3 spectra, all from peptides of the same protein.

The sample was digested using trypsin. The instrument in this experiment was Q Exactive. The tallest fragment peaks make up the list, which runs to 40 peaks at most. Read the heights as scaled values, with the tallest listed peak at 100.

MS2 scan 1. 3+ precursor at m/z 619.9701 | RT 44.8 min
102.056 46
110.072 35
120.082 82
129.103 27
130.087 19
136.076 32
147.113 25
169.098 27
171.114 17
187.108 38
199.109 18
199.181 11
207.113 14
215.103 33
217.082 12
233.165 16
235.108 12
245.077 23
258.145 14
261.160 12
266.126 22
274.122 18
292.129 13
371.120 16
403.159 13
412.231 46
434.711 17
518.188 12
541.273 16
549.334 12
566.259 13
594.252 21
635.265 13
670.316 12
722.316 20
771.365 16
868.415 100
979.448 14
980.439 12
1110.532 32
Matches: {"VDEGSFILEPTEEHQK": "very high"}
Fragment annotation: immonium E at 102.06 | immonium H at 110.07 | immonium F at 120.08 | y1-H2O at 129.10 | y1-NH3 at 130.09 | y1 at 147.11 | int(PT-CO) at 171.11 | a2 at 187.11 | int(PT) at 199.11 | int(SF-CO) at 207.11 | b2 at 215.10 | int(DE-CO) at 217.08 | int(FI-CO) at 233.17 | int(SF) at 235.11 | int(DE) at 245.08 | y2-NH3 at 258.15 | int(FI) at 261.16 | int(HQ) at 266.13 | int(GSF) at 292.13 | y3 at 412.23 | y7++ at 434.71 | y4 at 541.27 | int(PTEEH) at 594.25 | b6 at 635.27 | y5 at 670.32 | y6 at 771.37 | y7 at 868.42 | y8-H2O at 979.45 | y8-NH3 at 980.44 | y9 at 1110.53

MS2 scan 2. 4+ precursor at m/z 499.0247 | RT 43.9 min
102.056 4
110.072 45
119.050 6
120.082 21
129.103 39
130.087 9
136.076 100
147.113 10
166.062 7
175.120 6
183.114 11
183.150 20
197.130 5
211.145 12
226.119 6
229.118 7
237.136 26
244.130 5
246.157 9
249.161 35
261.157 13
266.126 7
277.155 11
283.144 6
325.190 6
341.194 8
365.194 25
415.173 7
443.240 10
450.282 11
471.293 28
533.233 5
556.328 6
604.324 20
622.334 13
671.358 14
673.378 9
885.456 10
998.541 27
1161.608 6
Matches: {"VHQIGSPLYLYNHPINK": "very high"}
Fragment annotation: immonium H at 110.07 | y1-H2O at 129.10 | y1-NH3 at 130.09 | immonium Y at 136.08 | y1 at 147.11 | int(PL-CO) at 183.15 | int(PL) at 211.15 | b2 at 237.14 | y2-NH3 at 244.13 | int(LY-CO) at 249.16 | y2 at 261.16 | int(HQ) at 266.13 | int(LY) at 277.16 | int(PIN) at 325.19 | b3 at 365.19 | int(YNH) at 415.17 | y4 at 471.29 | b6-H2O at 604.32 | b6 at 622.33 | y7 at 885.46 | y8 at 998.54 | y9 at 1161.61

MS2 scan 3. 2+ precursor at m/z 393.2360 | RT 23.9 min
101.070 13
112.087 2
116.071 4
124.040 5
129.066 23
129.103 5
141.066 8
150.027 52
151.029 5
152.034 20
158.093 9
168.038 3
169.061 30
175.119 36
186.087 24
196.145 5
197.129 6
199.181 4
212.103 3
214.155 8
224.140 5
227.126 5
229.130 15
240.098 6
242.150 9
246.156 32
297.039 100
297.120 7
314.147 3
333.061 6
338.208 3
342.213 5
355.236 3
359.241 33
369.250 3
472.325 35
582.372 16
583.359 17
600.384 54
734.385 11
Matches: {"GQQLIAR": "very high"}
Fragment annotation: immonium Q at 101.07 | immonium R-NH3 at 112.09 | a2 at 158.09 | b2-NH3 at 169.06 | y1 at 175.12 | b2 at 186.09 | int(QL-CO) at 214.16 | y2-NH3 at 229.13 | int(QL) at 242.15 | y2 at 246.16 | b3-NH3 at 297.12 | b3 at 314.15 | y3-NH3 at 342.21 | int(QLI) at 355.24 | y3 at 359.24 | y4 at 472.33 | y5-NH3 at 583.36 | y5 at 600.38

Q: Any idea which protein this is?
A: Putative sugar transporter subunit: ATP-binding component of ABC superfamily transporter (ycjV, A0A0B7H0P6, Treponema phagedenis).

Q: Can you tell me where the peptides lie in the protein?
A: VHQIGSPLYLYNHPINK (213-229), VDEGSFILEPTEEHQK (256-271), GQQLIAR (324-330).

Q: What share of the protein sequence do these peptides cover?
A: Covered residues: 40/370 (11%).